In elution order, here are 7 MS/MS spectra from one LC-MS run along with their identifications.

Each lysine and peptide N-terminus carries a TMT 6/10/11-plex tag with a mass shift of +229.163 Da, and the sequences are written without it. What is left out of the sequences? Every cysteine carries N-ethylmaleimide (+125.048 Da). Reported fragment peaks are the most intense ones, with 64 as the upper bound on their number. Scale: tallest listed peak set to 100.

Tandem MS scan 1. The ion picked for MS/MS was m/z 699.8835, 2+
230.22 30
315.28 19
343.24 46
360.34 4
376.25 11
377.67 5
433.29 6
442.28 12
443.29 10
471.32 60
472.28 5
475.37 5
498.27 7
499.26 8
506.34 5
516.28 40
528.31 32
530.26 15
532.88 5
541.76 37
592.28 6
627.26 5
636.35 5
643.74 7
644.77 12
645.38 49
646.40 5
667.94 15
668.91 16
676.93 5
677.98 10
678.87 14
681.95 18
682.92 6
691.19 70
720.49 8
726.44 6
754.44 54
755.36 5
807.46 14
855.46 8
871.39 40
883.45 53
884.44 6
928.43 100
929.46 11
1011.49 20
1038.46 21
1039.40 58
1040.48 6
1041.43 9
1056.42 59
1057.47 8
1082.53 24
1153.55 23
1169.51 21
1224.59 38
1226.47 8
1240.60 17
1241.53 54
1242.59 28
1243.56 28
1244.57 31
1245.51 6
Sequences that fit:
1) LQGPEEQAAAR (confidence 99%)
Interpreted peaks:
230.22 30 none
315.28 19 a1
343.24 46 b1
360.34 4 none
376.25 11 none
377.67 5 none
433.29 6 none
442.28 12 none
443.29 10 none
471.32 60 b2
472.28 5 b2 iso1
475.37 5 none
498.27 7 y5-H2O
499.26 8 y5-NH3
506.34 5 none
516.28 40 y5
528.31 32 b3
530.26 15 none
532.88 5 none
541.76 37 none
592.28 6 none
627.26 5 y6-H2O
636.35 5 none
643.74 7 none
644.77 12 none
645.38 49 y6
646.40 5 y6 iso1
667.94 15 none
668.91 16 none
676.93 5 none
677.98 10 none
678.87 14 none
681.95 18 none
682.92 6 none
691.19 70 precursor-H2O^2+
720.49 8 none
726.44 6 a5
754.44 54 b5
755.36 5 b5 iso1
807.46 14 none
855.46 8 a6
871.39 40 y8
883.45 53 b6
884.44 6 b6 iso1
928.43 100 y9
929.46 11 y9 iso1
1011.49 20 b7
1038.46 21 y10-H2O
1039.40 58 none
1040.48 6 none
1041.43 9 none
1056.42 59 y10
1057.47 8 y10 iso1
1082.53 24 b8
1153.55 23 b9
1169.51 21 none
1224.59 38 b10
1226.47 8 none
1240.60 17 none
1241.53 54 none
1242.59 28 none
1243.56 28 none
1244.57 31 none
1245.51 6 none

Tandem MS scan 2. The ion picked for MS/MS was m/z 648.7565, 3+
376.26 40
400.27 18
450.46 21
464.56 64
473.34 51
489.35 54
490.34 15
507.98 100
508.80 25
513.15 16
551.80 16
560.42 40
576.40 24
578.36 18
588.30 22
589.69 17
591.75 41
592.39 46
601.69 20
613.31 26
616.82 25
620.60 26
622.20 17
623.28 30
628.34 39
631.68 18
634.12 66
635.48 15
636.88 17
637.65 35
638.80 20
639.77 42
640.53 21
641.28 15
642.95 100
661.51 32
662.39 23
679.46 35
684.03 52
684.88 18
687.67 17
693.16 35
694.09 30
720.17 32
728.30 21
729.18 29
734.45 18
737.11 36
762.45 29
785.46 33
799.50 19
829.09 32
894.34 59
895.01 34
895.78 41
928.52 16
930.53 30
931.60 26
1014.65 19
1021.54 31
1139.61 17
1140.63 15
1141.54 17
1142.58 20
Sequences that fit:
1) KVLQSPATTALK (confidence 99%)
Interpreted peaks:
376.26 40 y1
400.27 18 b3^2+
450.46 21 none
464.56 64 b4^2+
473.34 51 none
489.35 54 y2
490.34 15 y2 iso1
507.98 100 b5^2+
508.80 25 none
513.15 16 none
551.80 16 none
560.42 40 y3
576.40 24 none
578.36 18 none
588.30 22 none
589.69 17 none
591.75 41 b7^2+
592.39 46 none
601.69 20 none
613.31 26 none
616.82 25 none
620.60 26 none
622.20 17 none
623.28 30 none
628.34 39 none
631.68 18 none
634.12 66 none
635.48 15 none
636.88 17 none
637.65 35 none
638.80 20 none
639.77 42 none
640.53 21 none
641.28 15 none
642.95 100 none
661.51 32 y4
662.39 23 none
679.46 35 y11^2+
684.03 52 none
684.88 18 none
687.67 17 none
693.16 35 b9^2+
694.09 30 none
720.17 32 none
728.30 21 none
729.18 29 none
734.45 18 none
737.11 36 none
762.45 29 y5
785.46 33 b11^2+
799.50 19 b3
829.09 32 none
894.34 59 none
895.01 34 none
895.78 41 none
928.52 16 none
930.53 30 y7
931.60 26 none
1014.65 19 b5
1021.54 31 none
1139.61 17 none
1140.63 15 none
1141.54 17 none
1142.58 20 none

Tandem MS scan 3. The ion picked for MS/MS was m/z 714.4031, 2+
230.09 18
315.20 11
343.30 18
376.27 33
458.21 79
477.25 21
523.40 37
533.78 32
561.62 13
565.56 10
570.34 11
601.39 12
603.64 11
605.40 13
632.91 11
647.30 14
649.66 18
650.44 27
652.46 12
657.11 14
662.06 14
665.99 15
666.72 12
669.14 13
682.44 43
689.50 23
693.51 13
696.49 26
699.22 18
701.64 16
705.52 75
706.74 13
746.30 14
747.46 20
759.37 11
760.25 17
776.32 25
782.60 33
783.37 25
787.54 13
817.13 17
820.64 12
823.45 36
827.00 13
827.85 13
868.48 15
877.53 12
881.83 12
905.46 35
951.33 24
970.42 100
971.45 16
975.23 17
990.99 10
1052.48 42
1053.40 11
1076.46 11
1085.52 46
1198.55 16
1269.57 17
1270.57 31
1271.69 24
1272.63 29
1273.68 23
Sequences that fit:
1) IDFGNEFK (confidence 99%)
Interpreted peaks:
230.09 18 none
315.20 11 a1
343.30 18 b1
376.27 33 y1
458.21 79 b2
477.25 21 none
523.40 37 y2
533.78 32 none
561.62 13 none
565.56 10 none
570.34 11 none
601.39 12 none
603.64 11 none
605.40 13 b3
632.91 11 none
647.30 14 none
649.66 18 none
650.44 27 none
652.46 12 y3
657.11 14 none
662.06 14 none
665.99 15 none
666.72 12 none
669.14 13 none
682.44 43 none
689.50 23 none
693.51 13 none
696.49 26 none
699.22 18 none
701.64 16 none
705.52 75 precursor-H2O^2+
706.74 13 none
746.30 14 none
747.46 20 none
759.37 11 b5-NH3
760.25 17 none
776.32 25 b5
782.60 33 none
783.37 25 none
787.54 13 none
817.13 17 none
820.64 12 none
823.45 36 y5
827.00 13 none
827.85 13 none
868.48 15 none
877.53 12 none
881.83 12 none
905.46 35 b6
951.33 24 none
970.42 100 y6
971.45 16 y6 iso1
975.23 17 none
990.99 10 none
1052.48 42 b7
1053.40 11 b7 iso1
1076.46 11 none
1085.52 46 y7
1198.55 16 none
1269.57 17 none
1270.57 31 none
1271.69 24 none
1272.63 29 none
1273.68 23 none

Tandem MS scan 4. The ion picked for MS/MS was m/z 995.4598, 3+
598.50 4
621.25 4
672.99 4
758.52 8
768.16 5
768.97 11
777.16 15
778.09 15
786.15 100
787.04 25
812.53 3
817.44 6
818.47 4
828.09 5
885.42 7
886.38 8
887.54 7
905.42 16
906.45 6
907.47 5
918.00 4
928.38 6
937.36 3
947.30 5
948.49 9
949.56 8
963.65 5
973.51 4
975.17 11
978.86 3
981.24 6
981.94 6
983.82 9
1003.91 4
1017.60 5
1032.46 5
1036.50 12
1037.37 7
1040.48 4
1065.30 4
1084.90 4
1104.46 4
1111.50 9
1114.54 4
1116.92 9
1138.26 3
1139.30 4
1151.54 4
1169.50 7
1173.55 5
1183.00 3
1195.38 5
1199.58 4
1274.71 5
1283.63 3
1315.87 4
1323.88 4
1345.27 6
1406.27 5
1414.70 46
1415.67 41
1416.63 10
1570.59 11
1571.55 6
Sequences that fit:
1) VEYPVMYSTDPENGHMFNCIQR (confidence 90%)
Interpreted peaks:
598.50 4 none
621.25 4 b3
672.99 4 none
758.52 8 y5
768.16 5 none
768.97 11 none
777.16 15 none
778.09 15 none
786.15 100 y12^2+
787.04 25 none
812.53 3 none
817.44 6 b5
818.47 4 b5 iso1
828.09 5 none
885.42 7 none
886.38 8 y21^3+
887.54 7 none
905.42 16 y6
906.45 6 none
907.47 5 none
918.00 4 none
928.38 6 none
937.36 3 y15^2+
947.30 5 none
948.49 9 b6
949.56 8 none
963.65 5 none
973.51 4 none
975.17 11 b15^2+
978.86 3 none
981.24 6 none
981.94 6 none
983.82 9 none
1003.91 4 none
1017.60 5 none
1032.46 5 none
1036.50 12 y7
1037.37 7 y7 iso1
1040.48 4 b16^2+
1065.30 4 none
1084.90 4 none
1104.46 4 none
1111.50 9 b7
1114.54 4 none
1116.92 9 none
1138.26 3 none
1139.30 4 none
1151.54 4 none
1169.50 7 none
1173.55 5 y8
1183.00 3 none
1195.38 5 none
1199.58 4 none
1274.71 5 none
1283.63 3 none
1315.87 4 none
1323.88 4 none
1345.27 6 none
1406.27 5 none
1414.70 46 b10
1415.67 41 b10 iso1
1416.63 10 none
1570.59 11 y12
1571.55 6 y12 iso1

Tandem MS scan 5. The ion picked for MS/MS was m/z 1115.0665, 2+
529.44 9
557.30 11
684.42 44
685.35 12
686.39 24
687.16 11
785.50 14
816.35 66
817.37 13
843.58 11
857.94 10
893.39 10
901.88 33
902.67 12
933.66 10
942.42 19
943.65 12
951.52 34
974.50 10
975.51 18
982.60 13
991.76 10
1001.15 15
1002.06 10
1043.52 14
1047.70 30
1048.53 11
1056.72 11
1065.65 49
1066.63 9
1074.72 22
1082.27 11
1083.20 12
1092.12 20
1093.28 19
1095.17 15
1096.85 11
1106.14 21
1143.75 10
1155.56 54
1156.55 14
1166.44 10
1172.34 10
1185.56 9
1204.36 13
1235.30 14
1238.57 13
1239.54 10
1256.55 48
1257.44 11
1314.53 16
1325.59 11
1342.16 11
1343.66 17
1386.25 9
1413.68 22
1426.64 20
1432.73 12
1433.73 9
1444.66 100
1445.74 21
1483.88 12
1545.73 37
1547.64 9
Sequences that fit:
1) VAEGQETCPYLPPFPAR (confidence 90%)
Interpreted peaks:
529.44 9 b3 or y9^2+
557.30 11 none
684.42 44 y6
685.35 12 y6 iso1
686.39 24 a5
687.16 11 none
785.50 14 none
816.35 66 none
817.37 13 none
843.58 11 b6
857.94 10 none
893.39 10 none
901.88 33 none
902.67 12 none
933.66 10 none
942.42 19 none
943.65 12 none
951.52 34 none
974.50 10 none
975.51 18 none
982.60 13 none
991.76 10 none
1001.15 15 none
1002.06 10 none
1043.52 14 none
1047.70 30 none
1048.53 11 none
1056.72 11 none
1065.65 49 none
1066.63 9 none
1074.72 22 none
1082.27 11 none
1083.20 12 none
1092.12 20 none
1093.28 19 none
1095.17 15 none
1096.85 11 none
1106.14 21 precursor-H2O^2+
1143.75 10 none
1155.56 54 b8-NH3
1156.55 14 b8-NH3 iso1
1166.44 10 none
1172.34 10 none
1185.56 9 none
1204.36 13 none
1235.30 14 none
1238.57 13 none
1239.54 10 none
1256.55 48 none
1257.44 11 none
1314.53 16 none
1325.59 11 none
1342.16 11 none
1343.66 17 none
1386.25 9 none
1413.68 22 none
1426.64 20 none
1432.73 12 b10
1433.73 9 b10 iso1
1444.66 100 none
1445.74 21 none
1483.88 12 none
1545.73 37 b11
1547.64 9 none

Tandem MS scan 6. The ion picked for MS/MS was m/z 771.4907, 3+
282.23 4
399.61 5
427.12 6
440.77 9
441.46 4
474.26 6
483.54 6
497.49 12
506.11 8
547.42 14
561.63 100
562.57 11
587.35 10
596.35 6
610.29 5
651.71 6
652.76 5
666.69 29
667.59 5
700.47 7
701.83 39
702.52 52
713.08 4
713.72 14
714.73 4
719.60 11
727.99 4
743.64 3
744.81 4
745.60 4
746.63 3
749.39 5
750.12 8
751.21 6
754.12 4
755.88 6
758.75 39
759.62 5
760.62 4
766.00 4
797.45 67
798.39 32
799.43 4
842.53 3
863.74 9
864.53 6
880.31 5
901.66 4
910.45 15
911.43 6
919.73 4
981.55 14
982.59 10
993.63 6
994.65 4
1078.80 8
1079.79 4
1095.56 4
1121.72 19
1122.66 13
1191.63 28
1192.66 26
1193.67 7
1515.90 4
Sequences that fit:
1) KPPVLQPLALPPELSVR (confidence 99%)
Interpreted peaks:
282.23 4 none
399.61 5 none
427.12 6 none
440.77 9 b4^2+
441.46 4 none
474.26 6 y4
483.54 6 none
497.49 12 b5^2+
506.11 8 none
547.42 14 none
561.63 100 b6^2+
562.57 11 none
587.35 10 b1
596.35 6 y11^2+
610.29 5 none
651.71 6 none
652.76 5 none
666.69 29 b8^2+
667.59 5 none
700.47 7 y6
701.83 39 b9^2+
702.52 52 none
713.08 4 none
713.72 14 none
714.73 4 none
719.60 11 none
727.99 4 none
743.64 3 none
744.81 4 none
745.60 4 none
746.63 3 none
749.39 5 none
750.12 8 none
751.21 6 none
754.12 4 none
755.88 6 none
758.75 39 b10^2+
759.62 5 none
760.62 4 none
766.00 4 none
797.45 67 y7
798.39 32 y7 iso1
799.43 4 none
842.53 3 none
863.74 9 y16^2+
864.53 6 none
880.31 5 none
901.66 4 none
910.45 15 y8
911.43 6 y8 iso1
919.73 4 none
981.55 14 y9
982.59 10 y9 iso1
993.63 6 b5
994.65 4 b5 iso1
1078.80 8 none
1079.79 4 none
1095.56 4 none
1121.72 19 b6
1122.66 13 b6 iso1
1191.63 28 y11
1192.66 26 y11 iso1
1193.67 7 none
1515.90 4 b10

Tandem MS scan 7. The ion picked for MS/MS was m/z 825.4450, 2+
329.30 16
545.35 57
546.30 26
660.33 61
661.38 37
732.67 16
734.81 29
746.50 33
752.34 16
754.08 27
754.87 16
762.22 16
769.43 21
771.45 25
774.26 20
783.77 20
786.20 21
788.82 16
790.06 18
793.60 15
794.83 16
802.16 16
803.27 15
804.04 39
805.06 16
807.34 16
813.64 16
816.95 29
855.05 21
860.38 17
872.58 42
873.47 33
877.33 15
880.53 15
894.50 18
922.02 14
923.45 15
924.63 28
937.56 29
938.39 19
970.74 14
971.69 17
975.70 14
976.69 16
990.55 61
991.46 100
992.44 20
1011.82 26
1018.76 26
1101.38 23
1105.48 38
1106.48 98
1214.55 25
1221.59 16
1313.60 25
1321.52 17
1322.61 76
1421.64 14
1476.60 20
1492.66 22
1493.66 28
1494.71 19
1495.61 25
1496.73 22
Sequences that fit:
1) VTDDLVCLVYR (confidence 98%)
Interpreted peaks:
329.30 16 b1
545.35 57 b3
546.30 26 b3 iso1
660.33 61 b4
661.38 37 none
732.67 16 none
734.81 29 none
746.50 33 none
752.34 16 none
754.08 27 none
754.87 16 none
762.22 16 none
769.43 21 none
771.45 25 none
774.26 20 none
783.77 20 none
786.20 21 none
788.82 16 none
790.06 18 none
793.60 15 none
794.83 16 none
802.16 16 none
803.27 15 none
804.04 39 none
805.06 16 none
807.34 16 none
813.64 16 none
816.95 29 none
855.05 21 none
860.38 17 none
872.58 42 b6
873.47 33 none
877.33 15 y6
880.53 15 none
894.50 18 none
922.02 14 none
923.45 15 none
924.63 28 none
937.56 29 none
938.39 19 none
970.74 14 none
971.69 17 none
975.70 14 none
976.69 16 none
990.55 61 y7
991.46 100 none
992.44 20 none
1011.82 26 none
1018.76 26 none
1101.38 23 none
1105.48 38 y8
1106.48 98 none
1214.55 25 none
1221.59 16 none
1313.60 25 none
1321.52 17 y10
1322.61 76 none
1421.64 14 none
1476.60 20 none
1492.66 22 none
1493.66 28 none
1494.71 19 none
1495.61 25 none
1496.73 22 none

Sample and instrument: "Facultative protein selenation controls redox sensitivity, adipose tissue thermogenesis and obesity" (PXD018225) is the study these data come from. Sample source (organism): Mus musculus. Peptides were produced with trypsin as the protease. MS/MS on LTQ Orbitrap Velos, fragmentation by CID. Fragment tolerance: 0.5 m/z.